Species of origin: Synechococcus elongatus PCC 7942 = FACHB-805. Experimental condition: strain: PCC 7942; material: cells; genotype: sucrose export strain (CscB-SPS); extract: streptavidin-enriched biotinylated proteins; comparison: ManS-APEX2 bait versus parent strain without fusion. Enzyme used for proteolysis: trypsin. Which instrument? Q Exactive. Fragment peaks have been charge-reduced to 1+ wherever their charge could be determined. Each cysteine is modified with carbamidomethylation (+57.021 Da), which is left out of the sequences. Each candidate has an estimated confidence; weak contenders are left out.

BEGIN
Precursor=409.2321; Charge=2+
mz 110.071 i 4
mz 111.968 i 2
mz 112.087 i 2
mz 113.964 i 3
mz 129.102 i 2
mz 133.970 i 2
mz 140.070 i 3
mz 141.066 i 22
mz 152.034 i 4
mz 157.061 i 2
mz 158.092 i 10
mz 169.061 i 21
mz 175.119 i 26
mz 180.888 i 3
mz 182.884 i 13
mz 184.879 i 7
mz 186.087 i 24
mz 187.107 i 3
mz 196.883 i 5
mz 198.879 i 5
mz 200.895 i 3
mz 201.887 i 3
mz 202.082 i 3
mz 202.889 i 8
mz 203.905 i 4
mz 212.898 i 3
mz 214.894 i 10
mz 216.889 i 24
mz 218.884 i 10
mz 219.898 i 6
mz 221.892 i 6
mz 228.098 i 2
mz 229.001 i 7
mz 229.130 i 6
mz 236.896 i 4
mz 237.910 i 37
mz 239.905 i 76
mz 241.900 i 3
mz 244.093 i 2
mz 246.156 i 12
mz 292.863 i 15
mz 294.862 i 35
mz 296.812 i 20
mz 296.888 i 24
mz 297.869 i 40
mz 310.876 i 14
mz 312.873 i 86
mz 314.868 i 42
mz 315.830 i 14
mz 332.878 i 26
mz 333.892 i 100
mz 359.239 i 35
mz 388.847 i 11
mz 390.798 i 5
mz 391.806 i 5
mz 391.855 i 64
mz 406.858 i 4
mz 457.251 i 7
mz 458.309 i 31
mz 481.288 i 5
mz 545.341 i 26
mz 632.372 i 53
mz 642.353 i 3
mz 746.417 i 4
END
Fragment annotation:
Imm-R-NH3	112.087
a2	158.092
b2-NH3	169.061
y1	175.119
b2	186.087
y2-NH3	229.130
y2	246.156
y3	359.239
y4	458.309
y5	545.341
y6	632.372
y7	746.417
Rank 1: ANSSVLAR
Conf.: near certain, 99%
PTMs: none | Molecular formula: C33H60N12O12 | Monoisotopic mass: 816.4454 Da | Intensity explained: 24% | Cleavages seen: 7 of 7 | Residues the ladder does not order: none